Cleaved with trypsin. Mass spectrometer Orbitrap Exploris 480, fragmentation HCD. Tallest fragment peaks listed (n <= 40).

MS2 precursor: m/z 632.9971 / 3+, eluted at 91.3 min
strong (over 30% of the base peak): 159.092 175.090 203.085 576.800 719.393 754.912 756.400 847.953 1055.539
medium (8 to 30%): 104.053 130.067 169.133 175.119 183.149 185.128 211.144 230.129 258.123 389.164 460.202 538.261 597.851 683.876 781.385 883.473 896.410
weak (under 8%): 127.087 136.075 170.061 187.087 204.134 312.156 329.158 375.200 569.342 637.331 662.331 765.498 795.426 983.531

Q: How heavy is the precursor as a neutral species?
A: 1895.969 Da, which is the difference m/z − 1.00728 multiplied by 3.

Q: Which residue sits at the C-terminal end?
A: Arginine, i.e. R.

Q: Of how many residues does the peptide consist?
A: 17 residues.

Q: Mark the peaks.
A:
m/z 175.119: y1 +R
m/z 569.342: y5
m/z 597.851: y10^2
m/z 683.876: y12^2 +GD
m/z 719.393: y13^2 +A
m/z 754.912: y14^2 +A
m/z 847.953: y15^2 +W
m/z 883.473: y16^2 +A
m/z 203.085: b2 +MA
m/z 389.164: b3 +W
m/z 460.202: b4 +A
m/z 175.090: a2
m/z 183.149: internal PL-CO
m/z 211.144: internal PL
m/z 230.129: internal AW-CO
m/z 258.123: internal AW
m/z 329.158: internal AWA
m/z 104.053: immonium M
m/z 159.092: immonium W

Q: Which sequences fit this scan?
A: MAWAAGDIIENRPPLSR 0.99

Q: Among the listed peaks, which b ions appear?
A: b2, b3 and b4.